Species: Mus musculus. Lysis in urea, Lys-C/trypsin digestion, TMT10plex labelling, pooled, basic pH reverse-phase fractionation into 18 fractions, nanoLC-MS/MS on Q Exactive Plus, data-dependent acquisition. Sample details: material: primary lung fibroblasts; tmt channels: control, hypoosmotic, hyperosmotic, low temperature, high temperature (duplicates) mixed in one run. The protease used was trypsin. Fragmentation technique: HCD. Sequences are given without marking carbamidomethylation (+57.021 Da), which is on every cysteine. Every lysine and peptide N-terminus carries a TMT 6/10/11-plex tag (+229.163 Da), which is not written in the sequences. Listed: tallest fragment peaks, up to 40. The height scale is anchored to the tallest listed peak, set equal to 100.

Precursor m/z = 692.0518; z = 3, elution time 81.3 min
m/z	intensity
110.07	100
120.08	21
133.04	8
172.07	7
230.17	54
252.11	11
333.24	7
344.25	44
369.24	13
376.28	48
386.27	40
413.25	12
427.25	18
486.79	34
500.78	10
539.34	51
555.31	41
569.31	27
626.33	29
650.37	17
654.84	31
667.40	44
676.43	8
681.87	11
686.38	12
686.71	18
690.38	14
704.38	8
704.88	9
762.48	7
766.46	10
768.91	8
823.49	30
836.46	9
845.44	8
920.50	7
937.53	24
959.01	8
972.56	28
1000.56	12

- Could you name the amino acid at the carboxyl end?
  It is lysine (K).

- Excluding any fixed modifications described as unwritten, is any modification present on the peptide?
  Negative.

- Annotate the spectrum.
  376.28 [y1 +K] | 539.34 [y2 +Y] | 667.40 [y3 +Q] | 766.46 [y4 +V] | 823.49 [y5 +G] | 937.53 [y6 +N] | 386.27 [b1 +R] | 427.25 [b5^2] | 1000.56 [b6 +F] | 500.78 [b6^2] | 569.31 [b7^2 +H] | 626.33 [b8^2 +N] | 654.84 [b9^2 +G] | 704.38 [b10^2 +V] | 650.37 [y3-NH3] | 920.50 [y6-NH3] | 676.43 [b4-NH3] | 836.46 [b5-NH3] | 972.56 [a6] | 686.38 [precursor-NH3^3] | 172.07 [int NG] | 252.11 [int HN] | 110.07 [imm(H)] | 120.08 [imm(F)] | 133.04 [imm(C(cam))] | 230.17 [intact tag] | 686.71 [precursor-NH3^3 iso1] | 704.88 [b10^2 iso1]

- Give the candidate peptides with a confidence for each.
  RPPLCFHNGVQYK [0.99]